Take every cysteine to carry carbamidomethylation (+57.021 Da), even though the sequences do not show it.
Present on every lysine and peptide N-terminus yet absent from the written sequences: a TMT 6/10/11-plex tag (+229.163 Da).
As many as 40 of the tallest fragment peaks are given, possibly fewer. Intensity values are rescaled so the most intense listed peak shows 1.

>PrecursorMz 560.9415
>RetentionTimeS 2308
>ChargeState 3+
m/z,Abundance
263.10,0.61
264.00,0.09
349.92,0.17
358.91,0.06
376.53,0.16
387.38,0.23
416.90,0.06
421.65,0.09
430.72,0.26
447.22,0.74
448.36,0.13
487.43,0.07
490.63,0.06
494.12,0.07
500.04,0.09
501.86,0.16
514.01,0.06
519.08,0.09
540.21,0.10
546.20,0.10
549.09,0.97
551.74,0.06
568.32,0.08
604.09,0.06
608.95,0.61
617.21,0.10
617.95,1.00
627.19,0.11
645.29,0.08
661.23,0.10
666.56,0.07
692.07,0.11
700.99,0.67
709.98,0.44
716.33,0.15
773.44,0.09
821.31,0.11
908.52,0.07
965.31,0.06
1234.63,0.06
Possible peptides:
#1 VASASAGSCDVPSPF - 0.99
Modifications: only the fixed ones; Precursor mass error: -0.1 ppm; Bonds covered: 10 of 14; Species: Homo sapiens; Observed mass: 1679.803 Da; Order not shown by the fragments: V1-S3, A4-S5, P14-F15
Explained peaks: 263.10: y2 | 447.22: y4 | 546.20: y5 | 661.23: y6 | 821.31: y7 | 908.52: y8 | 965.31: y9 | 487.43: b3 | 645.29: b5 | 716.33: b6 | 773.44: b7 | 387.38: b7++ | 430.72: b8++ | 568.32: b10++ | 1234.63: b11 | 617.95: b11++ | 666.56: b12++ | 709.98: b13++ | 540.21: b4-H2O | 421.65: b8-H2O++ | 501.86: b9-H2O++ | 608.95: b11-H2O++ | 700.99: b13-H2O++ | 448.36: y4 isotope

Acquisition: Sampled organism(s): Homo sapiens. Conditions of this sample: material: cells (streptavidin-enriched proximity-labeled proteins); genotype: doxycycline-inducible AT1R-APEX overexpression; extract: biotin-streptavidin enrichment; method: TMT multiplexed labeling, Orbitrap. The protein sample was treated with trypsin for digestion. Tandem mass spectra were obtained by CID. The fragment scans are low resolution (about ±0.5 m/z).